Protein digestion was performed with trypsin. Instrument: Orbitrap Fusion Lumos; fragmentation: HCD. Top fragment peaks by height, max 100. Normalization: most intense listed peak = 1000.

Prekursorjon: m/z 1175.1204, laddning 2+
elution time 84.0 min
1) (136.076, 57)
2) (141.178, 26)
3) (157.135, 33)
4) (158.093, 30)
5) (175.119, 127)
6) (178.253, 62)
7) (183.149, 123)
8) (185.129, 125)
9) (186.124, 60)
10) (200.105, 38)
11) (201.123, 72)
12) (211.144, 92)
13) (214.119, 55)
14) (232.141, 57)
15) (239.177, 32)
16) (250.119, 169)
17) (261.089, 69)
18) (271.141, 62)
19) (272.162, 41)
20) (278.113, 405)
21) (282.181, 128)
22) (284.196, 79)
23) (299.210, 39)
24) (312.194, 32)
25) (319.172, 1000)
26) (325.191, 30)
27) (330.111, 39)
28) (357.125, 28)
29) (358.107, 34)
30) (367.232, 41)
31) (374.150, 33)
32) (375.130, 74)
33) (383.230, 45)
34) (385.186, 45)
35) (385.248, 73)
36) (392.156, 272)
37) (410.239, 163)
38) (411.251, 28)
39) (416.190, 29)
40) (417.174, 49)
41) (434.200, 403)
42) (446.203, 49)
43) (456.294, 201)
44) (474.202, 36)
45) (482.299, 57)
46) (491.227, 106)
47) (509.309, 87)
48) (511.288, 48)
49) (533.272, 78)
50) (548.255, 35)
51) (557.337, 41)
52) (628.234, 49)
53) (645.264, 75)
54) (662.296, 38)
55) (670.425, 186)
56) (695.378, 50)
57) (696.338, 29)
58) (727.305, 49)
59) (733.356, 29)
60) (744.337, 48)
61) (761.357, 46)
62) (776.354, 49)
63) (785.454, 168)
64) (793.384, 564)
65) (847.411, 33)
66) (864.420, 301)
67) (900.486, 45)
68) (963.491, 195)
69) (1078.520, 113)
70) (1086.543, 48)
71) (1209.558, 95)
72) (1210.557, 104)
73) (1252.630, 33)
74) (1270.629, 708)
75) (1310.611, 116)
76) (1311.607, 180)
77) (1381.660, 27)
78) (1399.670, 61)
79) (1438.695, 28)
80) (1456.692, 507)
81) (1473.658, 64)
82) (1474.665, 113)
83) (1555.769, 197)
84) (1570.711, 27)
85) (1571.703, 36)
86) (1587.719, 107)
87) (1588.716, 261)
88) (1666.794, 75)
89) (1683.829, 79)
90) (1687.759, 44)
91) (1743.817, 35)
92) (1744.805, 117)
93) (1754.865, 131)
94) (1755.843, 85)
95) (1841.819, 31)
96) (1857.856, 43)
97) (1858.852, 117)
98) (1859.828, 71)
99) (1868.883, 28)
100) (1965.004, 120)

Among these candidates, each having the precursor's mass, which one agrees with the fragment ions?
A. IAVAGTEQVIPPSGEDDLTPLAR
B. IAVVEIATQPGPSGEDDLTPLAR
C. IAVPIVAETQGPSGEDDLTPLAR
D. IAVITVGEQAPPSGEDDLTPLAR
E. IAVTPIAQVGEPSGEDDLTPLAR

Option E: IAVTPIAQVGEPSGEDDLTPLAR.

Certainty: 0.99
Annotated peaks:
157.135: a2
158.093: y1-NH3
175.119: y1
185.129: b2
272.162: int(AVT)
282.181: int(PIA)
284.196: b3
312.194: int(TPI)
367.232: b4-H2O
383.230: int(TPIA)
385.248: b4
410.239: int(PIAQ)
456.294: y4
482.299: b5
509.309: int(PIAQV)
557.337: y5
670.425: y6
785.454: y7
900.486: y8
1086.543: y10
1252.630: y12-H2O
1270.629: y12
1381.660: y13-H2O
1399.670: y13
1438.695: y14-H2O
1456.692: y14
1555.769: y15
1666.794: y16-NH3
1683.829: y16
1754.865: y17
1965.004: y19
Probably mixed in: NYNVNGVNYTMDVAPYVDSGR (2+, m/z 1174.54): y2 232.141, b2 278.113, y3 319.172, b3 392.156, y4 434.200, b4 491.227, y5 533.272, y6 696.338, b7 761.357, y7 793.384, y8 864.420, y9 963.491, y10 1078.520, y11 1209.558, y12 1310.611, y14 1587.719, y17 1857.856